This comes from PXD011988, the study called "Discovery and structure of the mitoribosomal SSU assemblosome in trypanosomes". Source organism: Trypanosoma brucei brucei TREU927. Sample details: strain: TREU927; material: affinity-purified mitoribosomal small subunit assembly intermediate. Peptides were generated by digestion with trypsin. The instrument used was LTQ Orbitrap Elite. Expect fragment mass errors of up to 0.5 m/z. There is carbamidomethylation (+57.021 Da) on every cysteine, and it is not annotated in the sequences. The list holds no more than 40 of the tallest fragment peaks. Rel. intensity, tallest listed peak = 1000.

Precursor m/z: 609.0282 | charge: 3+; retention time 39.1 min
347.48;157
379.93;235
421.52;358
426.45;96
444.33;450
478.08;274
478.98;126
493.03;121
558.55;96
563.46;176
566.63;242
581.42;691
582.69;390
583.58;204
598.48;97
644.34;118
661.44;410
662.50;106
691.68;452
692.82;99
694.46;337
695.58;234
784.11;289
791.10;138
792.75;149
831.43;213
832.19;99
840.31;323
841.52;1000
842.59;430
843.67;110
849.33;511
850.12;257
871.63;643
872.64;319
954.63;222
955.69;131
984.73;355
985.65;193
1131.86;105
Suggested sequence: KLQQYPLIFLHPTVK
Probability: 0.99
Other contenders: none
PTMs: none
Molecular formula: C89H141N21O20
Theoretical neutral mass: 1824.0662 Da
Precursor mass error: -1.9 ppm
Explained intensity: 80%
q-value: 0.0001
Species: Trypanosoma brucei
Observed mass: 1824.063 Da
What each peak is:
* 841.52 = y7
* 581.42 = y5
* 871.63 = b7
* 849.33 = y14²⁺
* 691.68 = b11²⁺
* 444.33 = y4
* 842.59 = y7+i
* 661.44 = b5
* 582.69 = y10²⁺
* 421.52 = y7²⁺
* 984.73 = b8
* 694.46 = y6
* 840.31 = b14²⁺
* 872.64 = b7+i
* 478.08 = y8²⁺
* 566.63 = b9²⁺ or y14³⁺
* 379.93 = b6²⁺
* 954.63 = y8
* 985.65 = b8+i
* 563.46 = y5-H2O
* 792.75 = y13²⁺
* 955.69 = y8+i
* 493.03 = b8²⁺
* 644.34 = b5-NH3
* 662.50 = b5+i
* 1131.86 = b9